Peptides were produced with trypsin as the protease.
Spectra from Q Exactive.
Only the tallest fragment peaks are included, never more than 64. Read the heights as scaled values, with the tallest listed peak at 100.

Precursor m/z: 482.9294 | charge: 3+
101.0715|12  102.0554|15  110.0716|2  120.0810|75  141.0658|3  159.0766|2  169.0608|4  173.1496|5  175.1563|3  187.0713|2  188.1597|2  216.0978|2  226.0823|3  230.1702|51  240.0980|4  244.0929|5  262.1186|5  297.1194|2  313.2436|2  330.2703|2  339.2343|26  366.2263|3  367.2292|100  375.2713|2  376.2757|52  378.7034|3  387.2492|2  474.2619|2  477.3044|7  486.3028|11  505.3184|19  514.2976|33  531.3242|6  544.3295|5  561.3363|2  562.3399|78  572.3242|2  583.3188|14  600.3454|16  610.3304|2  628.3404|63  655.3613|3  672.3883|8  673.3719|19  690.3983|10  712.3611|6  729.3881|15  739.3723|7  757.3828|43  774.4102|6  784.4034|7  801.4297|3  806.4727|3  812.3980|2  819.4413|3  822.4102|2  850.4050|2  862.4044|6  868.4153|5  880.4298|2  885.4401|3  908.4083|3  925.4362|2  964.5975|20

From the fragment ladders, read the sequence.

The precursor is at m/z 482.9294, its charge is 3+, and its neutral mass is 1445.766 Da.

y-ion series, C-terminus onward, starting at 19.018 (water plus a proton):
y1 376.2757: +357.2579 = K(+229.16)
y2 505.3184: +129.0427 = E
y3 562.3399: +57.0215 = G
y4 690.3983: +128.0584 = Q
y5 819.4413: +129.0430 = E
Intact peptide (MH+) less the final y ion: 627.33 = a gap that this step does not resolve

The b-ion series, read from the N-terminus, with a start of 1.007 (one proton):
b1 367.2292: +366.2219 = H with the terminal +229.16
b2 514.2976: +147.0684 = F
b3 628.3404: +114.0428 = N
b4 757.3828: +129.0424 = E
b5 885.4401: +128.0573 = Q
Taking water and the last b ion from MH+ leaves 543.32 = possibly K(+229.16) + W (order not shown)

The peptide assignment is [+229.1629]-HFNEQGEK[+229.1629], for which the calculated mass is 1445.767 Da.

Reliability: secure
Assigned peaks: 376.28 is y1 | 505.32 is y2 | 562.34 is y3 | 690.40 is y4 | 819.44 is y5 | 367.23 is b1 | 514.30 is b2 | 628.34 is b3 | 757.38 is b4 | 885.44 is b5 | 544.33 is y3-H2O | 672.39 is y4-H2O | 673.37 is y4-NH3 | 801.43 is y5-H2O | 610.33 is b3-H2O | 739.37 is b4-H2O | 868.42 is b5-NH3 | 925.44 is b6-NH3 | 339.23 is a1 | 486.30 is a2 | 600.35 is a3 | 729.39 is a4 | 159.08 is int GE-CO | 169.06 is int GE-H2O | 187.07 is int GE | 216.10 is int NE-CO | 226.08 is int NE-H2O | 244.09 is int NE | 262.12 is int FN | 101.07 is immonium Q | 102.06 is immonium E | 110.07 is immonium H | 120.08 is immonium F | 230.17 is whole tag